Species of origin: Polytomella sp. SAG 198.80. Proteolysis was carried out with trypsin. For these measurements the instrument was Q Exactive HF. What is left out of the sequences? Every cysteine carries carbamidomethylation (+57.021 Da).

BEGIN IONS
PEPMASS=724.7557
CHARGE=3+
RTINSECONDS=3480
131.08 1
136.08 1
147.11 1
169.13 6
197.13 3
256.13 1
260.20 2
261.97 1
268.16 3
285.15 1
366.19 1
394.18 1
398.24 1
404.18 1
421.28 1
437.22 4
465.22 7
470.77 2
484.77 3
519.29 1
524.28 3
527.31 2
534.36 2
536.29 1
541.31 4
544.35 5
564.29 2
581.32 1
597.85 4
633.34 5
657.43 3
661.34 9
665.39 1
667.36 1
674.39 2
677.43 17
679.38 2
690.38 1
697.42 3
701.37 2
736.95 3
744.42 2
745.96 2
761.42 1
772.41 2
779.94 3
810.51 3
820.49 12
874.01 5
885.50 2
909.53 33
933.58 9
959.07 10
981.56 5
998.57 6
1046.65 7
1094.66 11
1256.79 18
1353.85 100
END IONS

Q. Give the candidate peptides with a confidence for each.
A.
* SAPVAAGQHPPILLYLGNLIK	99%

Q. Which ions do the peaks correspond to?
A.
131.08  a2
136.08  Y immonium
147.11  y1
169.13  internal PV-CO
197.13  internal PV
256.13  b3
260.20  y2
268.16  internal APV
285.15  internal LGN
394.18  internal AGQH
398.24  internal LGNL
421.28  internal PPIL
524.28  internal PVAAGQ
534.36  internal PPILL
544.35  y5
657.43  y6
677.43  y12 2+
697.42  internal PPILLY
820.49  y7
874.01  y16 2+
909.53  y17 2+
933.58  y8
959.07  y18 2+
1046.65  y9
1256.79  y11
1353.85  y12

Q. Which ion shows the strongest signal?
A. m/z 1353.85 is labelled y12, which refers to the last 12 residues (PPILLYLGNLIK), charge 1+.